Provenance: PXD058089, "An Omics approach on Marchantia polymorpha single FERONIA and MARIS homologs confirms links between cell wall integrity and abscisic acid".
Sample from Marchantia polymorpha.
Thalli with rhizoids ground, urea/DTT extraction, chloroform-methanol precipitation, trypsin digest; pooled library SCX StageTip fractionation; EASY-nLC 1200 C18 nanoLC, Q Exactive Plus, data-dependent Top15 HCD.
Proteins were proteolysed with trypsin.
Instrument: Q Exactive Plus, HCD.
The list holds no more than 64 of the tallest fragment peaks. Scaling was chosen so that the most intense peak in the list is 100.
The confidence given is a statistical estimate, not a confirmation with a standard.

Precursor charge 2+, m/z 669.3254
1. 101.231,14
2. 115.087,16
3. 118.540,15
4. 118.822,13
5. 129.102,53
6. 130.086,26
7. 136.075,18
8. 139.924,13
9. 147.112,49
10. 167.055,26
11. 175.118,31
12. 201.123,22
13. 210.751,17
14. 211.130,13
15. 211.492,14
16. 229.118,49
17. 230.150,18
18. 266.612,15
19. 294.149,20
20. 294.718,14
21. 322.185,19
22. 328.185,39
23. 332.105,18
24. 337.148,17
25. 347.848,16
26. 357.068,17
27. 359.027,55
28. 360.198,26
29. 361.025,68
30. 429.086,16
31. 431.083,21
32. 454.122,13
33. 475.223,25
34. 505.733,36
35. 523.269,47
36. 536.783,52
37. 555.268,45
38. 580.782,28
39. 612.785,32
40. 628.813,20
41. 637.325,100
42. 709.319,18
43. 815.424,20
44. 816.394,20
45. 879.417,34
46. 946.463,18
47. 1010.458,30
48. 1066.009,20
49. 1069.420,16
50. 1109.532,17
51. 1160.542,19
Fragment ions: 129.102 is y1-H2O, 130.086 is y1-NH3, 147.112 is y1, 201.123 is a2, 229.118 is b2, 230.150 is y2-CH4SO, 294.149 is y2, 328.185 is b3, 505.733 is y8 2+, 523.269 is y9-CH4SO 2+, 555.268 is y9 2+, 580.782 is y10-CH4SO 2+, 612.785 is y10 2+, 637.325 is p-CH4SO 2+, 815.424 is y7-CH4SO, 816.394 is b7, 879.417 is y7, 946.463 is y8-CH4SO, 1010.458 is y8, 1109.532 is y9
Proposed peptide: IDVMNKDEVM[+15.9949]K
Chance of being right: 99%
Modified residues: oxidation on M10; Chemical formula: C55H96N14O20S2; Share of listed intensity explained: 51%; Bond coverage: 7 of 10; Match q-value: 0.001; Residues whose order the peaks leave open: N5-D7, E8-V9